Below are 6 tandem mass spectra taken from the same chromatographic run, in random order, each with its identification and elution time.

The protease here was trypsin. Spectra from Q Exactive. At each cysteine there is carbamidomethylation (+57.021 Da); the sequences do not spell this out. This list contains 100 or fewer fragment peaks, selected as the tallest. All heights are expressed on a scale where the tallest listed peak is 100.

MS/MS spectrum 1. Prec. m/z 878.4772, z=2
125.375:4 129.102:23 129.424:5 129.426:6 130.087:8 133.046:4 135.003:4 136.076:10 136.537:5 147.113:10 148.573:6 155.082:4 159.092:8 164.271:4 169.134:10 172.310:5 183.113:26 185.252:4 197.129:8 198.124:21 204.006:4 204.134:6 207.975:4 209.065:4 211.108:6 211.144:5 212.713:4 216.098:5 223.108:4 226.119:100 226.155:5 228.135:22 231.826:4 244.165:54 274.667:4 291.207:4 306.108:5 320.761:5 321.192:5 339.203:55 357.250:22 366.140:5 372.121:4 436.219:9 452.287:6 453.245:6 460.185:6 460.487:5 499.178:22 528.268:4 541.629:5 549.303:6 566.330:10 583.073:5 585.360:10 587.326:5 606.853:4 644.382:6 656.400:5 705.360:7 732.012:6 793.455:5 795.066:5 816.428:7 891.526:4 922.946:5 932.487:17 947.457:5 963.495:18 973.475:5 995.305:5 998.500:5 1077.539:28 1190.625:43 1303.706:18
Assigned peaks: 147.113 [y1 +K], 244.165 [y2 +P], 357.250 [y3 +L], 585.360 [y5 +LD], 656.400 [y6 +A], 816.428 [y7 +C], 963.495 [y8 +F], 1077.539 [y9 +N], 1190.625 [y10 +L], 1303.706 [y11 +L], 228.135 [b2 +LN], 453.245 [b4 +PQ], 566.330 [b5 +L], 793.455 [b7 +LN], 129.102 [y1-H2O], 130.087 [y1-NH3], 226.155 [y2-H2O], 211.108 [b2-NH3], 436.219 [b4-NH3], 549.303 [b5-NH3], 339.203 [int. PQL], 452.287 [int. PQLL], 460.185 [int. CALD]
Best hit: LNPQLLNFCALDLPK, probability 99%
RT: 94.1 min

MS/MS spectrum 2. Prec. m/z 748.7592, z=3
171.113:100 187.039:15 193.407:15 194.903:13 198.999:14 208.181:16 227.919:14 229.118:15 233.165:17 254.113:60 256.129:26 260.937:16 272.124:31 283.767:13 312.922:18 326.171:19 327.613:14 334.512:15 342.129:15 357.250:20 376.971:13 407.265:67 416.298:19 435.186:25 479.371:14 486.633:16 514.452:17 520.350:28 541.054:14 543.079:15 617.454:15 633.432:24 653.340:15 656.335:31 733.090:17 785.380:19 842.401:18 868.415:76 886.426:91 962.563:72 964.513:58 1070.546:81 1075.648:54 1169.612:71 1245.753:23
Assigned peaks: 407.265 [y3 +FLK], 520.350 [y4 +L], 633.432 [y5 +L], 962.563 [y8 +NSQ], 1075.648 [y9 +L], 1245.753 [y11 +AV], 656.335 [b6], 785.380 [b7 +E], 886.426 [b8 +T], 1070.546 [b10 +IA], 1169.612 [b11 +V], 868.415 [b8-H2O], 171.113 [int. AV], 229.118 [int. VE]
Best hit: RAVEAEETIAVLNSQLLFLK, probability 99%
RT: 98.1 min

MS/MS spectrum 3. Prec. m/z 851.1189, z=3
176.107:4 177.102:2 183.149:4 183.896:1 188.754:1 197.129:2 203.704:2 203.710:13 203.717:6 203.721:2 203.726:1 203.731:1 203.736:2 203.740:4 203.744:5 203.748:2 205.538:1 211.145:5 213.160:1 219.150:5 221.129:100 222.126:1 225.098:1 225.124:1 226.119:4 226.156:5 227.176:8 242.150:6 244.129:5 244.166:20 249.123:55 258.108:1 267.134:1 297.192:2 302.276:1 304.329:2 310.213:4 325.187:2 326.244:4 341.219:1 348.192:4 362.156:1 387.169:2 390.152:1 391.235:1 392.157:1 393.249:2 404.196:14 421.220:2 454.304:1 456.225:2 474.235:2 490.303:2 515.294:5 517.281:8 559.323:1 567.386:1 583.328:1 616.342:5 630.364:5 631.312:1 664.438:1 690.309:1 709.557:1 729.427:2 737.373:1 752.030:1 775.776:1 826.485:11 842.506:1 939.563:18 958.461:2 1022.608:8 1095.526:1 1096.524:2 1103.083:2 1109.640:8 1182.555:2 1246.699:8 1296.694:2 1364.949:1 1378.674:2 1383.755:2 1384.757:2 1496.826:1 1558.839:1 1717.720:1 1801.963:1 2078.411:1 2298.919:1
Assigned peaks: 244.166 [y2 +PK], 404.196 [y3 +C], 517.281 [y4 +I], 630.364 [y5 +I], 729.427 [y6 +V], 826.485 [y7 +P], 1022.608 [y9 +PV], 1109.640 [y10 +S], 1246.699 [y11 +H], 1383.755 [y12 +H], 249.123 [b2 +TF], 348.192 [b3 +V], 226.156 [y2-H2O], 387.169 [y3-NH3], 474.235 [b5-H2O], 221.129 [a2], 197.129 [int. PV], 213.160 [int. VL], 225.098 [int. HS], 226.119 [int. VGS-H2O], 227.176 [int. II], 244.129 [int. VGS], 310.213 [int. PVI], 326.244 [int. VII], 362.156 [int. HHS], 393.249 [int. PVPV], 421.220 [int. HSPV], 583.328 [int. PVIIC], 1384.757 [y12 iso1]
Best hit: TFVGSVSDYVLHHSPVPVIICPK, probability 99%
RT: 97.0 min

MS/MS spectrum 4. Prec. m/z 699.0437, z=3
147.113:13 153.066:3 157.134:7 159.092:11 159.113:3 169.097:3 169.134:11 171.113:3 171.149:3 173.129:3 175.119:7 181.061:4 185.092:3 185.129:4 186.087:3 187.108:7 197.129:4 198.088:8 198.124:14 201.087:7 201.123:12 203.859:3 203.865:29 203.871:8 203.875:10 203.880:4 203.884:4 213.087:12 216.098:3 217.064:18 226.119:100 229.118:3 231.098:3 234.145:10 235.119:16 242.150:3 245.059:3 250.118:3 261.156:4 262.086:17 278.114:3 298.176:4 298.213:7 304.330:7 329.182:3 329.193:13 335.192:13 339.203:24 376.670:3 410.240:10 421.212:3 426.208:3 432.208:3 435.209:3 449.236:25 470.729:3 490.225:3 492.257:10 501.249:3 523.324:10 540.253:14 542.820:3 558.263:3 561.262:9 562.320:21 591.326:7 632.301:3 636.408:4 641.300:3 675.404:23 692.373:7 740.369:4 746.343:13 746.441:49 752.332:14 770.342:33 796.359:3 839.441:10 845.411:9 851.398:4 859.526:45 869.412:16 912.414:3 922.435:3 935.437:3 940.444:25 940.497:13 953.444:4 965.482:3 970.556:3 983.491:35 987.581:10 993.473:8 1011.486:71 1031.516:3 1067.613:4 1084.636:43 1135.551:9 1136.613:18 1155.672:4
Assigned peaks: 147.113 [y1 +K], 234.145 [y2 +S], 335.192 [y3 +T], 449.236 [y4 +N], 562.320 [y5 +I], 675.404 [y6 +L], 746.441 [y7 +A], 859.526 [y8 +L], 987.581 [y9 +Q], 1084.636 [y10 +P], 542.820 [y10++], 1155.672 [y11 +A], 231.098 [b2 +ET], 558.263 [b5 +GRN], 770.342 [b7 +PD], 869.412 [b8 +V], 435.209 [b8++], 940.444 [b9 +A], 470.729 [b9++], 1011.486 [b10 +A], 432.208 [y4-NH3], 970.556 [y9-NH3], 1067.613 [y10-NH3], 213.087 [b2-H2O], 426.208 [b4-H2O], 540.253 [b5-H2O], 752.332 [b7-H2O], 376.670 [b7-H2O++], 851.398 [b8-H2O], 922.435 [b9-H2O], 993.473 [b10-H2O], 983.491 [a10], 157.134 [int. LA-CO], 169.097 [int. AP], 171.113 [int. VA], 185.129 [int. LA], 198.088 [int. NT-H2O], 198.124 [int. PQ-CO], 216.098 [int. NT], 226.119 [int. PQ], 242.150 [int. QL], 298.213 [int. LAL], 329.182 [int. INT], 339.203 [int. PQL], 410.240 [int. APQL], 523.324 [int. PQLAL], 636.408 [int. PQLALI]
Best hit: ETGRNPDVAAPQLALINTSK, probability 99%
RT: 63.0 min

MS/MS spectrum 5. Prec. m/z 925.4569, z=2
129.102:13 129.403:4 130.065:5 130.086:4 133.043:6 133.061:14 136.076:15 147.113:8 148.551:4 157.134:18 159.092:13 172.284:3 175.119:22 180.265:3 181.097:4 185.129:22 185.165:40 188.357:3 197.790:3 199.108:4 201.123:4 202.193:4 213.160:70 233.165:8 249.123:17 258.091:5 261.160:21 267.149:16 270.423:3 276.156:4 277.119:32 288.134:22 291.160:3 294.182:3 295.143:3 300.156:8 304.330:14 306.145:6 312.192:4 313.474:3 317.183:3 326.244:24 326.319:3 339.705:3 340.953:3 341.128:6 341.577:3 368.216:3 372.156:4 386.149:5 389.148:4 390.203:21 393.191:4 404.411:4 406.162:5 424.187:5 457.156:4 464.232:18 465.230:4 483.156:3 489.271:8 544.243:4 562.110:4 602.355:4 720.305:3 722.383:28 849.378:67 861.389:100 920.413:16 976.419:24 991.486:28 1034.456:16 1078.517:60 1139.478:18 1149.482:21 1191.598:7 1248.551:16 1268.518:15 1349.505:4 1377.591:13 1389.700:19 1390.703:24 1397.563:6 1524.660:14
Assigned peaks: 147.113 [y1 +K], 276.156 [y2 +E], 464.232 [y4 +ST], 849.378 [y7 +PCQ], 920.413 [y8 +A], 1034.456 [y9 +N], 1149.482 [y10 +D], 1248.551 [y11 +V], 1377.591 [y12 +E], 1524.660 [y13 +F], 213.160 [b2 +LV], 326.244 [b3 +L], 602.355 [b5 +FE], 129.102 [y1-H2O], 130.086 [y1-NH3], 185.165 [a2], 386.149 [int. PCQ], 390.203 [int. LFE], 489.271 [int. VLFE], 133.043 [imm(C(cam))]
Best hit: LVLFEVDNAPCQSTEK, probability 99%
RT: 72.4 min

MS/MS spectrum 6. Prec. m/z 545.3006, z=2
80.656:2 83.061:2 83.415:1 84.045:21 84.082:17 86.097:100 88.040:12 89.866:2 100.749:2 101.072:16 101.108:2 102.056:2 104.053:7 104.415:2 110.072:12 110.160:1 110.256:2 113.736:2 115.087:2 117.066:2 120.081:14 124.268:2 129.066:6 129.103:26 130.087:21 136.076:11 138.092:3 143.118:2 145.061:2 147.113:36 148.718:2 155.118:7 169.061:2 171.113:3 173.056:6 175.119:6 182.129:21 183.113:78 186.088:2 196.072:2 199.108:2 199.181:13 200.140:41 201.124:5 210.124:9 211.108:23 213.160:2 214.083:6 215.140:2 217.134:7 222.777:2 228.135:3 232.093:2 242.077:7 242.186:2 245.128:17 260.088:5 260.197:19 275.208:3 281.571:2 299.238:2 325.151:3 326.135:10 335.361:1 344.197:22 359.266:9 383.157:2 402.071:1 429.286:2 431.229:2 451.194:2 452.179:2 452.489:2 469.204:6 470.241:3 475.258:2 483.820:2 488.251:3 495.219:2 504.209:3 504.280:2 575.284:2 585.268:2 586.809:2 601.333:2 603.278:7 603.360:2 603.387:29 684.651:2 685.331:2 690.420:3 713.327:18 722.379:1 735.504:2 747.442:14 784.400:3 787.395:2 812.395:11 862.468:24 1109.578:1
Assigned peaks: 147.113 [y1 +K], 260.197 [y2 +I], 359.266 [y3 +V], 603.387 [y5 +PF], 690.420 [y6 +S], 747.442 [y7 +G], 862.468 [y8 +D], 228.135 [b2 +QV], 129.103 [y1-H2O], 130.087 [y1-NH3], 242.186 [y2-H2O], 210.124 [b2-H2O], 211.108 [b2-NH3], 325.151 [b3-H2O], 326.135 [b3-NH3], 383.157 [b4-NH3], 469.204 [b5-H2O], 713.327 [b7-H2O], 812.395 [b8-H2O], 101.072 [a1], 200.140 [a2], 117.066 [int. GS-CO], 145.061 [int. GS], 173.056 [int. DG], 213.160 [int. VI], 217.134 [int. PF-CO], 242.077 [int. DGS-H2O], 245.128 [int. PF], 260.088 [int. DGS], 344.197 [int. PFV], 431.229 [int. SPFV], 84.045 [imm(Q-NH3)], 84.082 [imm(K-NH3)], 86.097 [imm(L/I)], 88.040 [imm(D)], 101.108 [imm(K)], 120.081 [imm(F)]
Best hit: QVDGSPFVIK, probability 99%
RT: 59.3 min